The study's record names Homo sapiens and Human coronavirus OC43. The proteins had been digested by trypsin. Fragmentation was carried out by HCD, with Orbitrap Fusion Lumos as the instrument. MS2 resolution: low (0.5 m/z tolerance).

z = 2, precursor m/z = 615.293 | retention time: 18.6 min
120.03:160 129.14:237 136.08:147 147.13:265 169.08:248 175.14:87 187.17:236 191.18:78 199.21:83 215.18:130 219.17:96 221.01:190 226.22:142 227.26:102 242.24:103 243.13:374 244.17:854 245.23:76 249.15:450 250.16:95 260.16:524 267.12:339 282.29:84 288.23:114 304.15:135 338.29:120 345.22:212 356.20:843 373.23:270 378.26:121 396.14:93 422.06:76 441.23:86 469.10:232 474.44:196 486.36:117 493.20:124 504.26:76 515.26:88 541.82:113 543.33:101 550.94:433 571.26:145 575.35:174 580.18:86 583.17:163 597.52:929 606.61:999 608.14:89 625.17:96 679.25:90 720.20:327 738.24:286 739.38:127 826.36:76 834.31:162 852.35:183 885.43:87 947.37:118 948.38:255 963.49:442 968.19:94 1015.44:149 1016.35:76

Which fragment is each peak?
120.03 imm(F), 129.14 y1-H2O, 147.13 y1, 226.22 y2-H2O, 244.17 y2, 249.15 b2-H2O, 267.12 b2, 345.22 y3, 396.14 b3, 493.20 b4-H2O, 550.94 y9(2+), 606.61 precursor-H2O(2+), 608.14 b5-NH3, 625.17 b5, 720.20 b6-H2O, 738.24 b6, 739.38 b6 13C, 834.31 y7, 885.43 b7, 963.49 y8

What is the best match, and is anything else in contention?
EHEDNIFTPK
Assignment confidence: 0.99

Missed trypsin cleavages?
No missed sites.

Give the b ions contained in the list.
b2, b3, b5, b6 and b7.

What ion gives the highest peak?
The annotation at m/z 606.61 is precursor-H2O(2+), which stands for the whole peptide after loss of water.